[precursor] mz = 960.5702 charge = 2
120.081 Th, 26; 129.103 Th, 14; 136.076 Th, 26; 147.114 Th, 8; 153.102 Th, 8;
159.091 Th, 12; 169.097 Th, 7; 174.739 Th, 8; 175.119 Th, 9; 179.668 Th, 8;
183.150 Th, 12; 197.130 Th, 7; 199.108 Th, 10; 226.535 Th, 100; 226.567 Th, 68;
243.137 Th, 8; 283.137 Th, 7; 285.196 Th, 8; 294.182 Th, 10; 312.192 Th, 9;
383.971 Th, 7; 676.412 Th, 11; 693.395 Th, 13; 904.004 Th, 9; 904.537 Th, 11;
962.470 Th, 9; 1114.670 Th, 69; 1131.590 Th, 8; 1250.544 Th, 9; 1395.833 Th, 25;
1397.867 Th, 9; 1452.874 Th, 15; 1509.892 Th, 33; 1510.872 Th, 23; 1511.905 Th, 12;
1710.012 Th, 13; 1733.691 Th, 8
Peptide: IPTVGGPAIPILDFIGAIR
How sure: 99%
Modifications: none; Formula: C91H150N22O23; Calculated mass: 1919.1244 Da; Error: +0.7 ppm; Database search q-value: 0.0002; Neutral mass: 1919.126 Da; Order not fixed by the main ion series: I1-P2, P7-A8, P10-I11, L12-D13, F14-I18
Annotated peaks: y1 175.12 | y6 676.41 | y8 904.54 | y10 1114.67 | y13 1395.83 | y14 1452.87 | y15 1509.89 | y17 1710.01 | b3 312.19 | b8 693.40 | b3-H2O 294.18 | a2 183.15 | immonium F 120.08

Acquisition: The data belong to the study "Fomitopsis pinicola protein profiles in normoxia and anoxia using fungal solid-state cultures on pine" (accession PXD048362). Derived from Fomitopsis pinicola. The proteins underwent trypsin digestion. The instrument used was Orbitrap Exploris 480.